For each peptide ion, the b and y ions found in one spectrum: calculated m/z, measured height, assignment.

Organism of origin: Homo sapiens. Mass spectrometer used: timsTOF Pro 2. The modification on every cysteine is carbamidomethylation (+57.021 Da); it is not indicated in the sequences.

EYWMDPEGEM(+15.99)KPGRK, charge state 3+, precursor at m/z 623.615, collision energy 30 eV
293.113	31	b2
457.288	25	y4
459.745	44	y8²⁺
479.193	59	b3
524.266	44	y9²⁺
572.793	95	y10²⁺
585.383	42	y5
630.306	45	y11²⁺
695.826	100	y12²⁺
732.419	46	y6
788.866	29	y13²⁺
870.398	48	y14²⁺
918.483	17	y8
1047.525	24	y9
1144.578	7	y10

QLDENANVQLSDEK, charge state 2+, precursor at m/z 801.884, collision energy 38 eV
276.155	97	y2
478.214	86	y4
591.298	75	y5
719.357	75	y6
785.342	78	b7
884.411	88	b8
1003.505	64	y9
1012.469	42	b9
1117.548	100	y10
1212.585	86	b11
1246.591	38	y11
1361.618	39	y12

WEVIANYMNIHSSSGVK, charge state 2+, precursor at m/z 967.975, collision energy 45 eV
316.129	44	b2
415.198	41	b3
528.282	31	b4
564.299	52	y6
599.319	96	b5
701.358	44	y7
713.362	28	b6
814.442	28	y8
876.425	33	b7
928.485	38	y9
1059.525	28	y10
1121.508	27	b9
1222.589	100	y11
1336.631	25	y12
1407.669	19	y13
1520.753	25	y14
1619.821	55	y15

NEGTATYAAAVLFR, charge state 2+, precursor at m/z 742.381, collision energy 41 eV
244.093	38	b2
301.114	39	b3
322.187	32	y2
402.162	29	b4
435.271	56	y3
473.199	23	b5
534.340	31	y4
574.247	23	b6
605.377	96	y5
676.414	80	y6
737.310	20	b7
747.451	58	y7
910.515	100	y8
950.421	23	b10
1011.562	64	y9
1082.599	53	y10
1183.647	36	y11
1240.668	34	y12

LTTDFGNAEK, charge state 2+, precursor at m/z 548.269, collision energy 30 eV
347.193	21	y3
461.235	15	y4
518.257	100	y5
635.304	29	b6
665.325	74	y6
780.352	46	y7
881.400	50	y8
982.448	50	y9

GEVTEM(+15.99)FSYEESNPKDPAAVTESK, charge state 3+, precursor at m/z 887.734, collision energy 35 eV
286.140	77	b3
363.187	58	y3
387.187	74	b4
516.230	32	b5
571.806	41	y11²⁺
628.828	48	y12²⁺
663.265	38	b6
672.344	30	y13²⁺
801.386	89	y15²⁺
802.430	42	y8
810.334	50	b7
897.366	55	b8
926.434	41	y17²⁺
999.968	100	y18²⁺
1060.429	43	b9
1073.486	58	y19²⁺
1138.007	56	y20²⁺
1188.531	30	y21²⁺
1189.472	29	b10
1519.589	52	b13

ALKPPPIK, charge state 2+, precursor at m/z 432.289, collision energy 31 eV
357.250	34	y3
410.276	28	b4
454.302	100	y4
507.329	42	b5
551.355	83	y5
679.450	29	y6
717.466	36	b7
792.534	34	y7